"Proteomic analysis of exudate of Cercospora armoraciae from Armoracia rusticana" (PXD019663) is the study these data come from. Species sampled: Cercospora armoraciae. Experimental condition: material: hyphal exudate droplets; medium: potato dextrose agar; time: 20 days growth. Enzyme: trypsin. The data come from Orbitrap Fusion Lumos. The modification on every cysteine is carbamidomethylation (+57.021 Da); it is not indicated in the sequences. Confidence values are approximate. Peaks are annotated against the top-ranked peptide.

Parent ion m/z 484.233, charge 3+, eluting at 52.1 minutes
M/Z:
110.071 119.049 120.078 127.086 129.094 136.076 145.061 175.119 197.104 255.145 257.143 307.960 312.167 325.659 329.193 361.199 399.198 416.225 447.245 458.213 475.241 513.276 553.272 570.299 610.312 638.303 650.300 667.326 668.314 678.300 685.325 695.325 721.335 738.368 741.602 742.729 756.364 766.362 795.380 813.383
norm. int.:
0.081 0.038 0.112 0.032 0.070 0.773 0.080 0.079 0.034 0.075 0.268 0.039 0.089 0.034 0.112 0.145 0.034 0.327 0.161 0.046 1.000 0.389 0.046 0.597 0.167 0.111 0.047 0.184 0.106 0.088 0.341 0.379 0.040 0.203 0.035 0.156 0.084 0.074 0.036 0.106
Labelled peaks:
175.119	y1+ +R
329.193	y3+ +GP
416.225	y4+ +S
513.276	y5+ +P
257.143	y5++
570.299	y6+ +G
685.325	y7+ +N(deam)
756.364	y8+ +A
813.383	y9+ +G
361.199	b3+ +RGF
475.241	b4+ +N
638.303	b5+ +Y
695.325	b6+ +G
766.362	b7+ +A
255.145	y2-NH3+
312.167	y3-NH3+
399.198	y4-NH3+
553.272	y6-NH3+
795.380	y9-H2O+
197.104	b2-NH3+
458.213	b4-NH3+
678.300	b6-NH3+
447.245	a4+
610.312	a5+
667.326	a6+
738.368	a7+
145.061	int(SG)
136.076	imm Y
Putative peptide: RGFNYGAN(deam)GPSGPR
Reliability: 0.99
Other contenders: none
Modified residues: deamidation on N8 | Molecular formula: C62H91N21O20 | Bonds covered: 10 of 13 | Source protein: Probable glucan endo-1,3-beta-glucosidase eglC (CB0940_09944, A0A2G5HG26) | Location: 20-33 | Neutral mass: 1449.677 Da | Order not fixed by the main ion series: R1-F3, G12-P13